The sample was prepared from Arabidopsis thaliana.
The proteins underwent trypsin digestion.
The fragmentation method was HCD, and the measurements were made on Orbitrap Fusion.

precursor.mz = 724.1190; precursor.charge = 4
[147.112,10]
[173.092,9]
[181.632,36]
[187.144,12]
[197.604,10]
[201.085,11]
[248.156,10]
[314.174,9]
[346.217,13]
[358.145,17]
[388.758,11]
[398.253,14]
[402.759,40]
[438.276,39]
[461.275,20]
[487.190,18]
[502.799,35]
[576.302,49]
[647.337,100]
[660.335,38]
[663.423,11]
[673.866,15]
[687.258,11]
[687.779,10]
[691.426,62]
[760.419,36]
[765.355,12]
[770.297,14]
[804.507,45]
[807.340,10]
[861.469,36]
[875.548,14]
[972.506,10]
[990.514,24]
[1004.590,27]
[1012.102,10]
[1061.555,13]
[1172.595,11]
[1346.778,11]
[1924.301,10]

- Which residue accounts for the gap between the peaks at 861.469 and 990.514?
  Spacing 129.045 -> glutamate (E), residue mass 129.043.

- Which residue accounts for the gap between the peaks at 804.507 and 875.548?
  That is a gap of 71.041, so it matches alanine (A) (residue mass 71.037).

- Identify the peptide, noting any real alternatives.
  QRIPPVLAELNDPMEEAETIAN[Deamidated]ASGVK
ID confidence: high

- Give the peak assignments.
  647.337  y7
691.426  b6
576.302  y6
804.507  b7
402.759  b7(2+)
438.276  b8(2+)
760.419  y8
861.469  y9
502.799  b9(2+)
1004.590  b9
990.514  y10
461.275  y5
487.190  internal-PMEE
358.145  internal-PME
875.548  b8
398.253  b3
1061.555  y11
346.217  b6(2+)
765.355  y15-H2O(2+)
1172.595  y12-H2O
972.506  y10-H2O
147.112  y1
248.156  b4(2+)
314.174  internal-LAE